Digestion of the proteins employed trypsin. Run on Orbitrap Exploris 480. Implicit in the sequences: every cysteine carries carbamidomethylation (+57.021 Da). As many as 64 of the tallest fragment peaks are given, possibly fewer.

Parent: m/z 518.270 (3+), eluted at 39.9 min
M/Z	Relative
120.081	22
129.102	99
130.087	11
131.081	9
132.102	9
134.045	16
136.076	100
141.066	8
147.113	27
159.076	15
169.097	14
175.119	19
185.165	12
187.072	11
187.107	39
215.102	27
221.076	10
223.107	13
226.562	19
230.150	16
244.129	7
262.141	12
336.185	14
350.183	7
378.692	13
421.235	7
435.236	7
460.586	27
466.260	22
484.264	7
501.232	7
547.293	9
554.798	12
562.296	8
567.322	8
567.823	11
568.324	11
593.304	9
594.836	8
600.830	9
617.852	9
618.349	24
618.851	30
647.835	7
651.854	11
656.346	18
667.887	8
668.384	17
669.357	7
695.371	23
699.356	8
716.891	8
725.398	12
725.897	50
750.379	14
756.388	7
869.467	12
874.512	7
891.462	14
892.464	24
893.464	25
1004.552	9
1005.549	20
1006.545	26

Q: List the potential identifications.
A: YSNLNSRLETLDK, probability 0.99

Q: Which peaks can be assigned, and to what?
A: 136.076 is Y immonium, 129.102 is y1-H2O, 147.113 is y1, 695.371 is y12^2, 223.107 is a2, 262.141 is y2, 130.087 is y1-NH3, 651.854 is y11^2, 594.836 is y10^2, 244.129 is y2-H2O, 874.512 is y7

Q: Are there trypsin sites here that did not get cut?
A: Cleavage did not occur after R7; the total is 1.

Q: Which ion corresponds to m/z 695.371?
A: Ion y12^2 is the peak at m/z 695.371: the last 12 residues (SNLNSRLETLDK), charge 2+.

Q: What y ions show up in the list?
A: y1, y2, y7, y10, y11 and y12.

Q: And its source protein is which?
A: S-layer protein (Ferpe_0956, H9UC23), residues 192 to 204.